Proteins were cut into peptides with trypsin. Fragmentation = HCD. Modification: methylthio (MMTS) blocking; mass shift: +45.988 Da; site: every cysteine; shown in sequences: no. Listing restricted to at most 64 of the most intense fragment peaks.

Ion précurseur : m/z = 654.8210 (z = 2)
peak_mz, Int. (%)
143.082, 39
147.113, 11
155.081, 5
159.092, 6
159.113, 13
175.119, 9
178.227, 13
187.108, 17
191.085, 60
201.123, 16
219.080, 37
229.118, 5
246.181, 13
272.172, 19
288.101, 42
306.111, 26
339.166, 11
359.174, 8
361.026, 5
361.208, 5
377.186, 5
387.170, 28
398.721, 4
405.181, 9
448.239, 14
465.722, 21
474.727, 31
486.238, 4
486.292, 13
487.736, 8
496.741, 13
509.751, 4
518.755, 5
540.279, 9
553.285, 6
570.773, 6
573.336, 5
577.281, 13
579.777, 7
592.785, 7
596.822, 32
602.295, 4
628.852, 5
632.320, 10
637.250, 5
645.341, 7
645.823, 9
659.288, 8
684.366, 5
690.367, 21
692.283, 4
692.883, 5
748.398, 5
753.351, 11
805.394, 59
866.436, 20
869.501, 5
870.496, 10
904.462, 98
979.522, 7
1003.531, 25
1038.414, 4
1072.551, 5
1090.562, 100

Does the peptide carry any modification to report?
No, none to report.

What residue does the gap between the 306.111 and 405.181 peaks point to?
The match is valine (V): gap 99.070, residue mass 99.068.

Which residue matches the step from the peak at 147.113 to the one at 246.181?
It works out to 99.068, which fits valine (V) (residue mass 99.068).

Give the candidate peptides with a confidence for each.
SMSVVDLESDVK
P(correct): 99%
Other candidates: none in contention

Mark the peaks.
147.11 -> y(1), 159.11 -> int SV-CO, 187.11 -> int SV, 191.09 -> a(2), 201.12 -> int DL-CO, 219.08 -> b(2), 229.12 -> int DL, 246.18 -> y(2), 288.10 -> b(3)-H2O, 306.11 -> b(3), 361.21 -> y(3), 377.19 -> a(4), 387.17 -> b(4)-H2O, 405.18 -> b(4), 448.24 -> y(4), 486.24 -> b(5)-H2O, 577.28 -> y(5), 602.30 -> y(11)-H2O(2+), 690.37 -> y(6), 805.39 -> y(7), 904.46 -> y(8), 1003.53 -> y(9), 1072.55 -> y(10)-H2O, 1090.56 -> y(10)

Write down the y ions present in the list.
y1, y2, y3, y4, y5, y6, y7, y8, y9 and y10.

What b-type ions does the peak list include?
b2, b3 and b4.

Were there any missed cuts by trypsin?
No site was missed.

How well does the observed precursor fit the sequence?
Calculated m/z 654.8212 implies an error of -0.3 ppm.